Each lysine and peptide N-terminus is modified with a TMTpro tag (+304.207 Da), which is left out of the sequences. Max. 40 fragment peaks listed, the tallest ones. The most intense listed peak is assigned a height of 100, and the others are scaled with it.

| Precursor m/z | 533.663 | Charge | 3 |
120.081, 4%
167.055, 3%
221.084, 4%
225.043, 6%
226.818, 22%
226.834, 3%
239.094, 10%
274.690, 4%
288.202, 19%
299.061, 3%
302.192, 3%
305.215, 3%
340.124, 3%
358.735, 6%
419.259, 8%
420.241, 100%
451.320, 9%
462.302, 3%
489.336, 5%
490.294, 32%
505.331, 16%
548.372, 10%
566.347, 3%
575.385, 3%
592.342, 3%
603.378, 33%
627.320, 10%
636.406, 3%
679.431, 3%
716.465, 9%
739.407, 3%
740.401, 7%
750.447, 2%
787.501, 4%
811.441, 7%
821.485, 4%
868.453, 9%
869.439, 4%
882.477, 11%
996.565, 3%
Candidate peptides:
#1 AIFNAVLDK, 0.90
Mods: only the fixed ones; Cleavages seen: 7 of 8; Protein: Uncharacterized protein (Bd2391, Q6MKJ7); Residues: 106-114; Species: Bdellovibrio bacteriovorus
Peak annotations: imm. F = 120.081, whole tag = 305.215, y1 = 451.320, b2 = 489.336, y2 = 566.347, b3 = 636.406, y3 = 679.431, b4 = 750.447, b5 = 821.485
Looks chimeric with: NALLAALSHDLR [z=3] - y2 = 288.202, b2 = 490.294, b3 = 603.378, y5 = 627.320, b4 = 716.465, y6 = 740.401, b5 = 787.501, y7 = 811.441, y8 = 882.477

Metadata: The sample material stems from Bdellovibrio bacteriovorus HD100. The sample: strain: HD100 and K-12 MG1655; material: cell pellet; genotype: wild type; medium: Ca/HEPES buffer. The protein sample was treated with trypsin for digestion. Instrument of acquisition: Orbitrap Fusion Lumos.